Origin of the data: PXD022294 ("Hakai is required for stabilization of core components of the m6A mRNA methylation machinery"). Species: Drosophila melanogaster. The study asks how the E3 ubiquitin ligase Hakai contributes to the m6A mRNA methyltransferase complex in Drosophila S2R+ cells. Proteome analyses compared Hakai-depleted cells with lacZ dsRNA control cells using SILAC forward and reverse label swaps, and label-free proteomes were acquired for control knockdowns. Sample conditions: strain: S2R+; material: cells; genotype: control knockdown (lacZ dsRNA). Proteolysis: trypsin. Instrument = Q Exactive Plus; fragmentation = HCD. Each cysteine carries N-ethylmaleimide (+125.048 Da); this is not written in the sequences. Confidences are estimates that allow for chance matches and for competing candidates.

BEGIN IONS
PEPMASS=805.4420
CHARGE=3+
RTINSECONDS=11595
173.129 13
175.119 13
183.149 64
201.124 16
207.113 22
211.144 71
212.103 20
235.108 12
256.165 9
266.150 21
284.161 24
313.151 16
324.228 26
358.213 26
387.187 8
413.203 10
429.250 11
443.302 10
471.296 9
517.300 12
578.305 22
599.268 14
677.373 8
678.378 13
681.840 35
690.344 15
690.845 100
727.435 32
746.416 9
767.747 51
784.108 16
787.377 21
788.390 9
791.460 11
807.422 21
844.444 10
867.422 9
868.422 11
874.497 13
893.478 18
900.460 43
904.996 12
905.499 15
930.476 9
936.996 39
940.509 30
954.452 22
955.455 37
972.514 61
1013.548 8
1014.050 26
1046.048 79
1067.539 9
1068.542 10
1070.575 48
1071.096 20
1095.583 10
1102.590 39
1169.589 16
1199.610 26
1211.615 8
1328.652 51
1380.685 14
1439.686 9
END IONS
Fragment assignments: 1046.05 is y18 2+; 211.14 is b2; 183.15 is a2; 972.51 is y17 2+; 767.75 is y20 3+; 937.00 is y16 2+; 1102.59 is y19 2+; 727.44 is y6; 940.51 is b17-H2O 2+; 324.23 is b3; 1014.05 is y18-CH4SO 2+; 358.21 is internal PLF; 893.48 is y15 2+; 784.11 is p-CH4SO 3+; 905.50 is y16-CH4SO 2+ M+1; 517.30 is y4; 905.00 is y16-CH4SO 2+; 429.25 is internal PLFA; 844.44 is b15 2+; 443.30 is a4; 471.30 is b4; 387.19 is y3-NH3
Proposed peptide: LPLFASGQLQTLM[Oxidation]RDPILQEK - 90%
Modifications: oxidation on M13
Elemental formula: C108H180N28O32S
Theoretical neutral mass: 2413.3039 Da
Mass error: +0.1 ppm
Backbone bonds with an ion: 8 of 20
From protein: Protein mahjong (mahj, Q9W2F2)
Position in protein: 842-862
Measured neutral mass: 2413.304 Da